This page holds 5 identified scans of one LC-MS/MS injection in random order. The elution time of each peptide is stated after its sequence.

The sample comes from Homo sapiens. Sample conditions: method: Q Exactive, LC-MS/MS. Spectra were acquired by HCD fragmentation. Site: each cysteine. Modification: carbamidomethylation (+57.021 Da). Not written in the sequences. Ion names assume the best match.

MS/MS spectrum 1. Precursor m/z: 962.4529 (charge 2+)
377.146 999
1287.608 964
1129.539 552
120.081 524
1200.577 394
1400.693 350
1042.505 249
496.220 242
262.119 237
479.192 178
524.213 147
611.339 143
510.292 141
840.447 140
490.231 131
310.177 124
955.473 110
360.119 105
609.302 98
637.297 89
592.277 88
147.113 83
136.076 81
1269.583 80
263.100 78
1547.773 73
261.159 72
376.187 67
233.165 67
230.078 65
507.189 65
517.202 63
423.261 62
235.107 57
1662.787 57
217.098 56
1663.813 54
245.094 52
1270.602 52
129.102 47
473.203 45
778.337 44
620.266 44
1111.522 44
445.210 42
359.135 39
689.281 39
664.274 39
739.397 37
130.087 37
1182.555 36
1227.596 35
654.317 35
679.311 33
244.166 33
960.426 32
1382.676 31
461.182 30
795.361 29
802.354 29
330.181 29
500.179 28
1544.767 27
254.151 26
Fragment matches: 120.081 F immonium, 129.102 y1-18, 130.087 y1-17, 136.076 Y immonium, 147.113 y1, 230.078 int(ND), 233.165 int(FL-28), 235.107 int(DF-28), 245.094 b2-17, 261.159 int(FL), 262.119 b2, 263.100 int(DF), 310.177 y2, 359.135 b3-18, 360.119 b3-17, 376.187 int(DFL), 377.146 b3, 423.261 y3, 490.231 int(NDFL), 496.220 a4, 507.189 b4-17, 510.292 y4, 524.213 b4, 592.277 y11-17^2, 609.302 a5, 611.339 y5, 620.266 b5-17, 637.297 b5, 739.397 y6, 778.337 b7-17, 795.361 b7, 840.447 y7, 955.473 y8, 1042.505 y9, 1111.522 y10-18, 1129.539 y10, 1182.555 y11-18, 1200.577 y11, 1287.608 y12, 1382.676 y13-18, 1400.693 y13, 1547.773 y14, 1662.787 y15
Interpretation: FNDFLSASSDTQTSLYK
ID confidence: very high
Eluted at 148.5 min

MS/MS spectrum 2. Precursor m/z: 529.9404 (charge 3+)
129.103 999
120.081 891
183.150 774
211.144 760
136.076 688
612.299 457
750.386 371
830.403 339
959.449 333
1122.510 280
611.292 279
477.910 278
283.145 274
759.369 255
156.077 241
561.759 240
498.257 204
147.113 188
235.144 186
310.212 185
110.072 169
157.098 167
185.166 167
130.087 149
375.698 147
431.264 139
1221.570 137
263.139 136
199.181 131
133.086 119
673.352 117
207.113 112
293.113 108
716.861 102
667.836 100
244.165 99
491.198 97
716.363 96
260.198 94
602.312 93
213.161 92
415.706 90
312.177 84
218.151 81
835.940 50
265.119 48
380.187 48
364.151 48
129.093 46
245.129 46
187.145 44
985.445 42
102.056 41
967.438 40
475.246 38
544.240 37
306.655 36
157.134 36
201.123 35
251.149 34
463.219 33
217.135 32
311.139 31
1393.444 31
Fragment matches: 102.056 E immonium, 110.072 H immonium, 120.081 F immonium, 129.103 a2, 136.076 Y immonium, 156.077 y1, 157.098 b2, 183.150 int(PL-28), 185.166 int(LV-28), 211.144 int(PL), 213.161 int(LV), 235.144 int(VY-28), 263.139 int(VY), 265.119 int(YE-28), 293.113 int(YE), 306.655 y4^2, 310.212 int(VPL), 312.177 y2, 364.151 int(YEA), 380.187 y5^2, 415.706 y6^2, 463.219 int(VYEA), 477.910 y11^3, 498.257 y3, 561.759 y8^2, 611.292 y9^2, 612.299 y4, 667.836 y10^2, 673.352 int(PLVYEA), 716.363 y11^2, 716.861 y11^2 isotope, 759.369 y5, 830.403 y6, 959.449 y7, 1122.510 y8, 1221.570 y9
Interpretation: GVPLVYEAFNWRH
ID confidence: very high
Eluted at 179.8 min

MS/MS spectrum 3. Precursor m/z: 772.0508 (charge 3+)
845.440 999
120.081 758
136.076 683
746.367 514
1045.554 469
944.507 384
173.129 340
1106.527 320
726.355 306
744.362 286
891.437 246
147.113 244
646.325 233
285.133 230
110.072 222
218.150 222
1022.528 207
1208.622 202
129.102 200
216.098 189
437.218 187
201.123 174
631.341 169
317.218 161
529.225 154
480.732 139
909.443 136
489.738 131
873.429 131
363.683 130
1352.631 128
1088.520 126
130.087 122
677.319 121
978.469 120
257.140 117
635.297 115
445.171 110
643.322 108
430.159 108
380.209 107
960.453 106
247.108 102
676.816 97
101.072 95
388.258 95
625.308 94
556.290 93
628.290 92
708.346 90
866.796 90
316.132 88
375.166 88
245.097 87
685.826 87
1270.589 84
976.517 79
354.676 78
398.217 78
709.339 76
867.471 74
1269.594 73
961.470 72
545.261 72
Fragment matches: 101.072 Q immonium, 110.072 H immonium, 120.081 F immonium, 129.102 y1-18, 130.087 y1-17, 136.076 Y immonium, 147.113 y1, 201.123 y2-17, 216.098 int(SQ), 218.150 y2, 257.140 a2, 285.133 b2, 317.218 y3, 363.683 b7-18^2, 380.209 b3-18, 388.258 y4, 398.217 b3, 430.159 int(DENA), 437.218 b8-18^2, 480.732 b9-18^2, 489.738 b9^2, 545.261 b10-17^2, 556.290 b5, 625.308 b6-18, 631.341 y6, 635.297 b11^2, 643.322 b6, 676.816 b12-18^2, 677.319 b12-17^2, 685.826 b12^2, 726.355 b7-18, 744.362 b7, 746.367 y7, 845.440 y8, 873.429 b8-18, 891.437 b8, 944.507 y9, 960.453 b9-18, 978.469 b9, 1045.554 y10, 1088.520 b10-18, 1106.527 b10, 1208.622 y11, 1269.594 b11, 1270.589 b11 isotope, 1352.631 b12-18
Interpretation: HFLGTSTFSQYTVVDENAVAK
ID confidence: very high
Eluted at 149.5 min

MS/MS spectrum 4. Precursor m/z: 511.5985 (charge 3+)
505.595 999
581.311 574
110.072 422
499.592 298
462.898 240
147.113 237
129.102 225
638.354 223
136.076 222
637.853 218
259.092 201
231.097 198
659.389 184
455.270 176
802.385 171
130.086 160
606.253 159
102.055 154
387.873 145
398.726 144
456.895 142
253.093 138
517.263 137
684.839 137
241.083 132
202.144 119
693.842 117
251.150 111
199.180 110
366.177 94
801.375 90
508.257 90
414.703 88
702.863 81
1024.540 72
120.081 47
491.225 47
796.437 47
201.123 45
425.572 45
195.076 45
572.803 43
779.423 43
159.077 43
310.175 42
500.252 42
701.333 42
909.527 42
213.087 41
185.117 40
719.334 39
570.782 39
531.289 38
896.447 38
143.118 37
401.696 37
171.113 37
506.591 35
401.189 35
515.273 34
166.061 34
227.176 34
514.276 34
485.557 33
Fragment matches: 102.055 a1, 110.072 H immonium, 129.102 y1-18, 130.086 y1-17, 147.113 y1, 231.097 a2, 241.083 b2-18, 251.150 int(IH), 253.093 int(HD), 259.092 b2, 366.177 int(IHD), 387.873 y9^3, 398.726 y6^2, 425.572 y10^3, 455.270 y7^2, 491.225 b4-18, 505.595 p-18^3, 570.782 b9-18^2, 581.311 y9^2, 606.253 b5-18, 637.853 y10^2, 638.354 y10^2 isotope, 659.389 y5, 684.839 b11-18^2, 693.842 b11^2, 719.334 b6-18, 779.423 y6-17, 796.437 y6, 909.527 y7
Interpretation: EEIHDLHQRIDK
ID confidence: very high
Eluted at 48.0 min

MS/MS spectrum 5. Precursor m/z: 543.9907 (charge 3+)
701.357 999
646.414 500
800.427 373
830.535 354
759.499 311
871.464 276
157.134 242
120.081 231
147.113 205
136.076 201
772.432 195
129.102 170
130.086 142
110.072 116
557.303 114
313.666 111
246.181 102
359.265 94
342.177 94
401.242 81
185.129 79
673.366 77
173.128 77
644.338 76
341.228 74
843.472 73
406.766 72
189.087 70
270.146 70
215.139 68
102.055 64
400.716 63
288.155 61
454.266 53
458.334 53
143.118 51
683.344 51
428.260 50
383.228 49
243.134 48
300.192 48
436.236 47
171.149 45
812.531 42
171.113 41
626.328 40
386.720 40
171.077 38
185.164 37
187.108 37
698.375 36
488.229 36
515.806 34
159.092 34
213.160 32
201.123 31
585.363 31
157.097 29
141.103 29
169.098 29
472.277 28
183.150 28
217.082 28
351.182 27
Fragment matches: 102.055 E immonium, 129.102 y1-18, 130.086 y1-17, 143.118 int(VA-28), 147.113 y1, 157.097 int(GV), 157.134 int(AI-28), 169.098 int(SV-18), 171.077 int(TS-18), 171.113 int(VA), 173.128 int(IS-28), 185.129 int(AI), 185.164 int(VL-28), 187.108 int(SV), 189.087 int(TS), 201.123 int(IS), 213.160 int(VL), 215.139 int(LT), 217.082 int(SE), 246.181 y2, 270.146 int(TSV-18), 288.155 int(TSV), 300.192 int(SVL), 313.666 b6-18^2, 341.228 b3, 342.177 b7-18^2, 351.182 b7^2, 359.265 y3, 400.716 b8^2, 401.242 int(LTSV), 406.766 y8-18^2, 428.260 b4, 436.236 b9^2, 458.334 y4, 557.303 b5, 626.328 b6-18, 644.338 b6, 646.414 y6, 673.366 a7, 683.344 b7-18, 701.357 b7, 759.499 y7, 772.432 a8, 800.427 b8, 812.531 y8-18, 830.535 y8, 843.472 a9, 871.464 b9
Interpretation: RAISESGVALTSVLVK
ID confidence: very high
Eluted at 131.9 min